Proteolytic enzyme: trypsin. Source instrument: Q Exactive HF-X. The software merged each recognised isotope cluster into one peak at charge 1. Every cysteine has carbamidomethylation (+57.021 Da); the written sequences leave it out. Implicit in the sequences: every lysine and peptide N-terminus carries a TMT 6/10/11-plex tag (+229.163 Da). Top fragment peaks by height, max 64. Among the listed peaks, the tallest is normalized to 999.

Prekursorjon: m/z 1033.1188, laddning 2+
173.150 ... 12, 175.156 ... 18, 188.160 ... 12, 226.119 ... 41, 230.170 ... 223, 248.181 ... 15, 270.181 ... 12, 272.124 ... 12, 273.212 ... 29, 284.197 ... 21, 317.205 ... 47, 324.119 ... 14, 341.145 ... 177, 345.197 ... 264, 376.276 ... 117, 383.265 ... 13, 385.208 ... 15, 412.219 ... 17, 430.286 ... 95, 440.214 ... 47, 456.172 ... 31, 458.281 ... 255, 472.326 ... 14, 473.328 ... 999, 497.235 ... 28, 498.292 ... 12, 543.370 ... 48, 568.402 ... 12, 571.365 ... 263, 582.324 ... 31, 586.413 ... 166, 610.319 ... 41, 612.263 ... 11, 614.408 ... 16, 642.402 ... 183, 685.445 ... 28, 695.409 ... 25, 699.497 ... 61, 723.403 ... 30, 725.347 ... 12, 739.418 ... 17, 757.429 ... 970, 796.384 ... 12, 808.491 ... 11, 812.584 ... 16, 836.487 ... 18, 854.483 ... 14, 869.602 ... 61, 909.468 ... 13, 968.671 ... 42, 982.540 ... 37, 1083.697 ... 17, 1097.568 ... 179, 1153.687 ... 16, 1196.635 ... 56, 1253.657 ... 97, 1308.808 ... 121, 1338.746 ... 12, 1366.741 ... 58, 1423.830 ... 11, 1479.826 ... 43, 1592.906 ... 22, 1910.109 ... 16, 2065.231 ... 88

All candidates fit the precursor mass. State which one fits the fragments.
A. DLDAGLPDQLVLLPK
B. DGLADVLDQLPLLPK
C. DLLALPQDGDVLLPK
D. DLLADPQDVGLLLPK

Answer: D

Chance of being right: 0.99
Peak annotations: 376.28 (y1), 473.33 (y2), 586.41 (y3), 699.50 (y4), 812.58 (y5), 869.60 (y6), 968.67 (y7), 1083.70 (y8), 1308.81 (y10), 1423.83 (y11), 345.20 (b1), 458.28 (b2), 571.37 (b3), 642.40 (b4), 757.43 (b5), 854.48 (b6), 982.54 (b7), 1097.57 (b8), 1196.64 (b9), 1253.66 (b10), 1366.74 (b11), 1479.83 (b12), 1592.91 (b13), 568.40 (y3-H2O), 739.42 (b5-H2O), 317.21 (a1), 430.29 (a2), 543.37 (a3), 614.41 (a4), 1338.75 (a11), 2065.23 (parent), 226.12 (internal PQ), 270.18 (internal VGL), 272.12 (internal DVG), 284.20 (internal GLL), 341.15 (internal DPQ), 383.27 (internal VGLL), 385.21 (internal DVGL), 440.21 (internal PQDV), 456.17 (internal DPQD), 497.24 (internal PQDVG), 610.32 (internal PQDVGL), 230.17 (tag ion)